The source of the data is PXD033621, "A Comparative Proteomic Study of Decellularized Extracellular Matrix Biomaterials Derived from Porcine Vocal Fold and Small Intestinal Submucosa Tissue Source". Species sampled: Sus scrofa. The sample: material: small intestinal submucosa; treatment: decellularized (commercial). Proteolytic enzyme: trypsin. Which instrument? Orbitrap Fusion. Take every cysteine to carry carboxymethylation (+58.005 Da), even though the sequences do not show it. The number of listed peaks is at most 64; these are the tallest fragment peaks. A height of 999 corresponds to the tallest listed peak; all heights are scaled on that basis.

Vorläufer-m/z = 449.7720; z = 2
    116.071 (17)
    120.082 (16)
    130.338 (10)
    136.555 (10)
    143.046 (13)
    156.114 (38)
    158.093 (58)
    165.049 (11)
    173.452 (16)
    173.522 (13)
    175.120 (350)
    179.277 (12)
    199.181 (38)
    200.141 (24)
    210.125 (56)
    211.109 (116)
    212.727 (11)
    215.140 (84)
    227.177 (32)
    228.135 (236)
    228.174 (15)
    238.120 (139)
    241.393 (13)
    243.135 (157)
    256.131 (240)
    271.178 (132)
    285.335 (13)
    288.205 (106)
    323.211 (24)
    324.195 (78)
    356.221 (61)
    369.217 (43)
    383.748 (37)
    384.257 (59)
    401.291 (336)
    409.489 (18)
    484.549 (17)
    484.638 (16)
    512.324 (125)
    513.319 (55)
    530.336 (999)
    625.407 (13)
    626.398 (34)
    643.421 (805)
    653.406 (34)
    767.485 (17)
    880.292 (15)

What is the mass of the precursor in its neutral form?
897.529 Da, found by subtracting 1.00728 from the m/z and multiplying the difference by 2.

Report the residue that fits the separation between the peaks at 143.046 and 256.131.
gap=113.085; residue=leucine or isoleucine (L/I); residue mass=113.084

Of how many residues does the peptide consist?
7 residues long.

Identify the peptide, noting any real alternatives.
[+27.9949]-NIIELLR
Probability correct: 0.85

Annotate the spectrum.
175.120 is y1; 288.205 is y2; 401.291 is y3; 530.336 is y4; 643.421 is y5; 143.046 is b1; 256.131 is b2; 369.217 is b3; 158.093 is y1-NH3; 271.178 is y2-NH3; 512.324 is y4-H2O; 625.407 is y5-H2O; 626.398 is y5-NH3; 238.120 is b2-H2O; 228.135 is a2; 199.181 is internal-II-CO; 215.140 is internal-IE-CO; 227.177 is internal-II; 243.135 is internal-IE; 356.221 is internal-IIE

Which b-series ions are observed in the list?
b1, b2 and b3.